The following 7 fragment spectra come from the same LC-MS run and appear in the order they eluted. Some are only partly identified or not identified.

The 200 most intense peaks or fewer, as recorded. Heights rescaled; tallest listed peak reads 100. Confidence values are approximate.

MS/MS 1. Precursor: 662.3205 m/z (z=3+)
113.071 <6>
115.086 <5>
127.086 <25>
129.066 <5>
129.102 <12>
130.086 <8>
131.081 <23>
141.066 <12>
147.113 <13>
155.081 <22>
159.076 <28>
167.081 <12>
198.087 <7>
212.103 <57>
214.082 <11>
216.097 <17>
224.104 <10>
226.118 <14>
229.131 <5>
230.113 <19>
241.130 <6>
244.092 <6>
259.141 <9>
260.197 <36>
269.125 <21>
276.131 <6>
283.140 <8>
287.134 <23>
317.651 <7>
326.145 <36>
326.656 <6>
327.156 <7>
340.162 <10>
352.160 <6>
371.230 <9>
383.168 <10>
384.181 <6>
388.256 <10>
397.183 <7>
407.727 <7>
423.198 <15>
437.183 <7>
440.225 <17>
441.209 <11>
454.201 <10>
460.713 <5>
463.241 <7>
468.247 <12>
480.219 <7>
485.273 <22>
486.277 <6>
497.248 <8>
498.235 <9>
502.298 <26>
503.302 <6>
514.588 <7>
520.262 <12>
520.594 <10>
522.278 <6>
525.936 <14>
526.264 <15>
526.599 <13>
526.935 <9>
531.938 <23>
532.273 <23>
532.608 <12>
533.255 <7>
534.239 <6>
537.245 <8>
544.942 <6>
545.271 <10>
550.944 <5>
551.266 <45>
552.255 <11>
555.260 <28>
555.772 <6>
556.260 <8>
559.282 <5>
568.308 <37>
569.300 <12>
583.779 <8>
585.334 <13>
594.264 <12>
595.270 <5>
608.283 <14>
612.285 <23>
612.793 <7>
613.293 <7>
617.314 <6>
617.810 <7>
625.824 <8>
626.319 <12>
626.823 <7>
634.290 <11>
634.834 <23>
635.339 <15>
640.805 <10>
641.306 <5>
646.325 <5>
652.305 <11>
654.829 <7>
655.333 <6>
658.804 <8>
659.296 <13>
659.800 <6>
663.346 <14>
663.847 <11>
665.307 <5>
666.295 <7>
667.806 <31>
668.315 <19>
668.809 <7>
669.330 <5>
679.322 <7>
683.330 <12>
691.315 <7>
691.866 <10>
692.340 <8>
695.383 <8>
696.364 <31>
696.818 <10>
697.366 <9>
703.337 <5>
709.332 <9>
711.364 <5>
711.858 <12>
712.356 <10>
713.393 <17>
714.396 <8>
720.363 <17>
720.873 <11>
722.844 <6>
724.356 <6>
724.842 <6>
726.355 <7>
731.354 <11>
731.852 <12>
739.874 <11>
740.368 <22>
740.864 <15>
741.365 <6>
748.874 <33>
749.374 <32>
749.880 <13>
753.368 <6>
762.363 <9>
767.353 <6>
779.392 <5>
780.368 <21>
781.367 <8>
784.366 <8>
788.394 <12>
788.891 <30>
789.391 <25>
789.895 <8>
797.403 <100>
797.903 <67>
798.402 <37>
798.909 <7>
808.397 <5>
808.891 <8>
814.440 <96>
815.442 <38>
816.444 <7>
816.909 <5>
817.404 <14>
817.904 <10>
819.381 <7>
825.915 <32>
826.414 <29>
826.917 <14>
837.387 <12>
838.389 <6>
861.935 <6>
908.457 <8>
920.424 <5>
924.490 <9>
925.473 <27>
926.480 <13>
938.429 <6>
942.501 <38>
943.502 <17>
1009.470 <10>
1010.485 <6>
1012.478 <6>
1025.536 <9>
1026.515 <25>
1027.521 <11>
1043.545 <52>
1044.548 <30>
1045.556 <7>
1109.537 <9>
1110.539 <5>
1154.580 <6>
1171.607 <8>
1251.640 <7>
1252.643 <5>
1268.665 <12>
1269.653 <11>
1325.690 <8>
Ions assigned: nothing assigned
Match: unknown

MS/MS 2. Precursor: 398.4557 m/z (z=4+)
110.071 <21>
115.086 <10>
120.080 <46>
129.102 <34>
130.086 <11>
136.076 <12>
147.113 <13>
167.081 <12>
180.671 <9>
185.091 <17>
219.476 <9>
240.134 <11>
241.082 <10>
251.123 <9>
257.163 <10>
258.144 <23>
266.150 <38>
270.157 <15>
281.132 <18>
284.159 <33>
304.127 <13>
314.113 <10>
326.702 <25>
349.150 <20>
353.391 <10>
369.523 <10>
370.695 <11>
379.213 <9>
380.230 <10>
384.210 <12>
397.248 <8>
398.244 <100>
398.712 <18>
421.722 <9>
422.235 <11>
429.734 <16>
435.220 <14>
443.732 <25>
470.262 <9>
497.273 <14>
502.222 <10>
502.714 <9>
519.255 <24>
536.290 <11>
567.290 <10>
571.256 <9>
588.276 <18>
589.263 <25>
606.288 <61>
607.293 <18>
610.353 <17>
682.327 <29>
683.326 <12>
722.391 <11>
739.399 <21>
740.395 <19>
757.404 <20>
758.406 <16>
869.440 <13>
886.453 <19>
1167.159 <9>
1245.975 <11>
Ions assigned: nothing assigned
Match: no reliable match

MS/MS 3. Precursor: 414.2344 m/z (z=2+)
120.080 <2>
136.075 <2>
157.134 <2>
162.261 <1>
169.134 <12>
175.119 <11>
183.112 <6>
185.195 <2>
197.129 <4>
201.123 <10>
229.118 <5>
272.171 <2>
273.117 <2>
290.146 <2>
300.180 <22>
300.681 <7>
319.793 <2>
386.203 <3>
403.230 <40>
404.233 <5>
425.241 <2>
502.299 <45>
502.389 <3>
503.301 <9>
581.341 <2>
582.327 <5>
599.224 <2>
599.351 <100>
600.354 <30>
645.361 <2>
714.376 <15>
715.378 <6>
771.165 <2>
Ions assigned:
m/z 175.12: y1
m/z 290.15: y2
m/z 403.23: y3
m/z 502.30: y4
m/z 599.35: y5
m/z 300.18: y5²⁺
m/z 714.38: y6
m/z 229.12: b2
m/z 425.24: b4
m/z 273.12: y2-NH3
m/z 386.20: y3-NH3
m/z 581.34: y5-H2O
m/z 582.33: y5-NH3
m/z 201.12: a2
m/z 169.13: PV-CO internal
m/z 197.13: PV internal
m/z 300.68: y5²⁺ 13C
m/z 404.23: y3 13C
m/z 503.30: y4 13C
m/z 600.35: y5 13C
m/z 715.38: y6 13C
Match: IDPVLDR (confidence 0.99)

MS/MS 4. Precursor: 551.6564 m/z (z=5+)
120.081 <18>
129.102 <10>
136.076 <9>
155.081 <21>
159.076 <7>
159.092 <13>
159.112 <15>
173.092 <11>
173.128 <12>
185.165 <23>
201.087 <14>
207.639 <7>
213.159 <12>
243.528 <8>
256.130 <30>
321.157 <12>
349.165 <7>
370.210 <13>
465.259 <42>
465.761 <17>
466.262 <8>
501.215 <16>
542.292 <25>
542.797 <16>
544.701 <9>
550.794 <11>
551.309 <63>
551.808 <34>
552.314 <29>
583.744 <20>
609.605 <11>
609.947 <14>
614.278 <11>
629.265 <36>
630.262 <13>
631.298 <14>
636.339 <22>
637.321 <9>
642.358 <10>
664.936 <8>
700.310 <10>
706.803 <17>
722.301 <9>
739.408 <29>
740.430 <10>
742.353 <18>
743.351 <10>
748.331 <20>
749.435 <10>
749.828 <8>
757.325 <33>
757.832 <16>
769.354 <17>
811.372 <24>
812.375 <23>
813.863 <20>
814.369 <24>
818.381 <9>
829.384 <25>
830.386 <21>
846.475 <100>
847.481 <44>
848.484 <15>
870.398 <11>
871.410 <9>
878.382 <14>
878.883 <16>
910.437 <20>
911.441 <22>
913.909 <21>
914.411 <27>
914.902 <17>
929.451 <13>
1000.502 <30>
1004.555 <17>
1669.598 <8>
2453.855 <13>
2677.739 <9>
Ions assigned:
m/z 706.80: y12²⁺
m/z 757.33: y13²⁺
m/z 813.86: y14²⁺
m/z 878.38: y15²⁺
m/z 913.91: y16²⁺
m/z 501.22: b4
m/z 629.27: b5
m/z 742.35: b6
m/z 829.38: b7
m/z 129.10: y1-H2O
m/z 914.41: y8-NH3
m/z 811.37: b7-H2O
m/z 910.44: b8-H2O
m/z 911.44: b8-NH3
m/z 120.08: immonium F
m/z 136.08: immonium Y
m/z 743.35: b6 13C
m/z 757.83: y13²⁺ 13C
m/z 812.38: b7-H2O 13C
m/z 814.37: y14²⁺ 13C
m/z 830.39: b7 13C
m/z 878.88: y15²⁺ 13C
Match: AYHEQLSVAEITSSC[+57.0215]FEPN[-17.0265]SQM[+15.9949]VK (confidence 0.25); or AYHEQLSVAEITSSC[+57.0215]FEPNSQ[-17.0265]M[+15.9949]VK (confidence 0.10)
The site of the modification is ambiguous.

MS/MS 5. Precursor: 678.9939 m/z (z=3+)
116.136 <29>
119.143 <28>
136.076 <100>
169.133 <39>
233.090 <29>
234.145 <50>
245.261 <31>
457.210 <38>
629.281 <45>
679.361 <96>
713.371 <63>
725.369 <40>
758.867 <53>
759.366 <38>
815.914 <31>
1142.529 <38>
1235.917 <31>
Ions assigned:
m/z 234.15: y2
m/z 713.37: y6
m/z 1142.53: y9
m/z 758.87: b11²⁺
m/z 136.08: immonium Y
m/z 759.37: b11²⁺ 13C
Match: YNQLFINNEWH[+57.0215]DAVSK (confidence 0.20); or YNQLFINNEWHD[+57.0215]AVSK (confidence 0.10); or YNQLFINNE[+57.0215]WHDAVSK (confidence 0.05)
The site of the modification is ambiguous.

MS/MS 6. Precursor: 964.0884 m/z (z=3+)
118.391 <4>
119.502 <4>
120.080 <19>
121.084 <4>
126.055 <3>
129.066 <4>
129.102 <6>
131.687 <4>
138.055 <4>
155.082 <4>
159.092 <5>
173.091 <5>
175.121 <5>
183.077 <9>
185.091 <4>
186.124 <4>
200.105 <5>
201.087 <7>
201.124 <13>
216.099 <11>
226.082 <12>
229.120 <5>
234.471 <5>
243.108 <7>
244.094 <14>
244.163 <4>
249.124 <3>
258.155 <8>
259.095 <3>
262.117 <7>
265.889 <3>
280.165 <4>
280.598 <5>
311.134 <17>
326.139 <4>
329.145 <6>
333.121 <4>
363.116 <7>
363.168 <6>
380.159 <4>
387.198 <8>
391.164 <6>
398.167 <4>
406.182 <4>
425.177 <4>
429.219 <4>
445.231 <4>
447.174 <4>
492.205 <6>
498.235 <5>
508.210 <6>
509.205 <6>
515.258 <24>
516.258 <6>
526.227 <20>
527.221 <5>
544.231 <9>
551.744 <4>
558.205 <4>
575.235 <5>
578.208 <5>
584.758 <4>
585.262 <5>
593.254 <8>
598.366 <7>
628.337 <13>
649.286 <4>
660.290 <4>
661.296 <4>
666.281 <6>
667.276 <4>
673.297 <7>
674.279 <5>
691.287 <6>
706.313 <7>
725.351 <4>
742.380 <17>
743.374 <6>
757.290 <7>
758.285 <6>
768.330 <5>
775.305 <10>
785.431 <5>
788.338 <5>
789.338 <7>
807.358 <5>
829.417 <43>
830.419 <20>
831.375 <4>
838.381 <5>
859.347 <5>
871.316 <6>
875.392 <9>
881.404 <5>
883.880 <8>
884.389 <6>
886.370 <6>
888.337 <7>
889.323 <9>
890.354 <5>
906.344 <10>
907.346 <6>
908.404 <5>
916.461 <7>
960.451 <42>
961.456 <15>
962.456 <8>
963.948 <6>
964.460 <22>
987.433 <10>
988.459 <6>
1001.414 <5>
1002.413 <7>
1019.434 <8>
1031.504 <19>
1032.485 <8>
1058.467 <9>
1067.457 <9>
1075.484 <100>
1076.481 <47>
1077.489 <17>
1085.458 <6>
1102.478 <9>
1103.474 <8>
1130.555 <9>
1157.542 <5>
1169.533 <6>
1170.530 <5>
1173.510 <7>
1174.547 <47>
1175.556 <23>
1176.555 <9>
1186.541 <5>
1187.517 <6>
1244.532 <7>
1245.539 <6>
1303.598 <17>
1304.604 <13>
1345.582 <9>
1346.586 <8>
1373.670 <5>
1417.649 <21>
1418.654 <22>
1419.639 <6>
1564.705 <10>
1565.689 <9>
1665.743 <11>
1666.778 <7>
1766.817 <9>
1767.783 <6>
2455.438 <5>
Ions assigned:
m/z 175.12: y1
m/z 1058.47: y17²⁺
m/z 1345.58: y22²⁺
m/z 201.09: b2
m/z 329.15: b3
m/z 544.23: b5
m/z 775.31: b7
m/z 906.34: b8
m/z 1019.43: b9
m/z 183.08: b2-H2O
m/z 311.13: b3-H2O
m/z 425.18: b4-H2O
m/z 526.23: b5-H2O
m/z 757.29: b7-H2O
m/z 888.34: b8-H2O
m/z 889.32: b8-NH3
m/z 1001.41: b9-H2O
m/z 1002.41: b9-NH3
m/z 1102.48: b10-H2O
m/z 173.09: a2
m/z 120.08: immonium F
m/z 121.08: immonium F 13C
m/z 907.35: b8 13C
m/z 1103.47: b10-H2O 13C
Match: EAQNTC[+57.0215]AMLTTFNEVDM[+57.0215]SNIQEMR (confidence 0.20); or EAQNTC[+57.0215]AMLTTFNEVD[+57.0215]MSNIQEMR (confidence 0.10)
The site of the modification is ambiguous.

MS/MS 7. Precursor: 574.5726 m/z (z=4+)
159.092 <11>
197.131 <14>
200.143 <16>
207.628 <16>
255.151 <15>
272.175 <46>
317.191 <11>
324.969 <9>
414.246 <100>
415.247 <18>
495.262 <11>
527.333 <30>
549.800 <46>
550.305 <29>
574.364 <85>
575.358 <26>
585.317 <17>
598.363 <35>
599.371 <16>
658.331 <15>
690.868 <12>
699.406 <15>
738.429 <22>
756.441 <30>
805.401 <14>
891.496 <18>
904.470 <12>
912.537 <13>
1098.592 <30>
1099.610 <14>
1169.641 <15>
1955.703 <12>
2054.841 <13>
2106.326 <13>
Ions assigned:
m/z 317.19: y3
m/z 414.25: y4
m/z 207.63: y4²⁺
m/z 527.33: y5
m/z 598.36: y6
m/z 699.41: y7
m/z 756.44: y8
m/z 738.43: y8-H2O
m/z 891.50: y18-H2O²⁺
m/z 690.87: b12-NH3²⁺
m/z 272.18: a2
m/z 159.09: immonium W
m/z 415.25: y4 13C
m/z 599.37: y6 13C
Match: WLPVSLRPVYADAAGTALPAAR (confidence 0.90)

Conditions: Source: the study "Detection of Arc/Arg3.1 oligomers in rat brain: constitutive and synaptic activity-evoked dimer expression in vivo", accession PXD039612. Sampled organism(s): Rattus norvegicus. The proteins were cleaved with trypsin. Instrument and fragmentation method: Orbitrap Exploris 480, HCD.